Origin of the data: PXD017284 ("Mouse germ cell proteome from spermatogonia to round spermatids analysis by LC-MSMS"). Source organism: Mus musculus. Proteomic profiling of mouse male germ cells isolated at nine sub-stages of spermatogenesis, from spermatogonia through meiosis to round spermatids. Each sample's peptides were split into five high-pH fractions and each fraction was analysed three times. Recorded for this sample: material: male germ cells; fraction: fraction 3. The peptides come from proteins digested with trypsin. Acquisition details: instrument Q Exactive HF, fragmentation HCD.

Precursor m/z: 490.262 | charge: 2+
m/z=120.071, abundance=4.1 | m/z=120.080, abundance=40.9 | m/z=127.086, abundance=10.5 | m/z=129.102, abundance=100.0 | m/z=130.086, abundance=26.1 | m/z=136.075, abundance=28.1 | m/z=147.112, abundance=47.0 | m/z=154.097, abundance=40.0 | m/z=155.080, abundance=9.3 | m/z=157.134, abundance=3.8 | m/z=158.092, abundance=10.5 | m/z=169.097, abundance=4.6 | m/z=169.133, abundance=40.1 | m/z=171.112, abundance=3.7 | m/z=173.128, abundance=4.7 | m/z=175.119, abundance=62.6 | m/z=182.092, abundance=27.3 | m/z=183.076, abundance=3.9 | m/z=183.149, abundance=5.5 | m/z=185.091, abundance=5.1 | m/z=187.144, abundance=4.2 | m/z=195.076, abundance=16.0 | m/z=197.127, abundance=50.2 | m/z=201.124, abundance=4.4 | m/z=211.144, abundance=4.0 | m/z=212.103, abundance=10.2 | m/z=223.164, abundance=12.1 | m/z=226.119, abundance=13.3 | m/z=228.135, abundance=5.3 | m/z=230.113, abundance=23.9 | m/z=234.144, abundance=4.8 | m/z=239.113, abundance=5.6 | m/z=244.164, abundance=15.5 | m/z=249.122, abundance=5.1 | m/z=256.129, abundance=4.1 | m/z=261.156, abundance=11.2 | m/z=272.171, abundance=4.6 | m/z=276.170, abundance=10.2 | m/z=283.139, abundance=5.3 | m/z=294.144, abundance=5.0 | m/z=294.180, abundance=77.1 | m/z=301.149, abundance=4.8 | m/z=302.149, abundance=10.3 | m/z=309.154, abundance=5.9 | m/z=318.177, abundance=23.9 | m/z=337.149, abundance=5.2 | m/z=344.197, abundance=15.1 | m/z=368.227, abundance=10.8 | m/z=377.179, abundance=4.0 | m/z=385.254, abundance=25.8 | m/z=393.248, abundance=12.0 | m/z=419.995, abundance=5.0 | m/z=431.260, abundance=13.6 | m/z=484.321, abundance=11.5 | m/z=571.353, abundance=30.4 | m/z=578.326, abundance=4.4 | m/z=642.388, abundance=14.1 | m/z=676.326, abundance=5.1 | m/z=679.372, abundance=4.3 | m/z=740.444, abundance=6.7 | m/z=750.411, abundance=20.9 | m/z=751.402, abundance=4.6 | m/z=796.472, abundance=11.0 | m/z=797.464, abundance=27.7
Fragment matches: y1 +K (147.11) | y2 +N (261.16) | y3 +G (318.18) | y4 +L (431.26) | y5 +F (578.33) | y6 +T (679.37) | y7 +A (750.41) | b2 +TQ (230.11) | b3 +A (301.15) | y1-H2O (129.10) | y1-NH3 (130.09) | b2-H2O (212.10) | b3-H2O (283.14) | immonium F (120.08)
Call: TQATFLGNK
P(correct): 0.99
Theoretical neutral mass: 978.5134 Da
Bonds covered: 7 of 8
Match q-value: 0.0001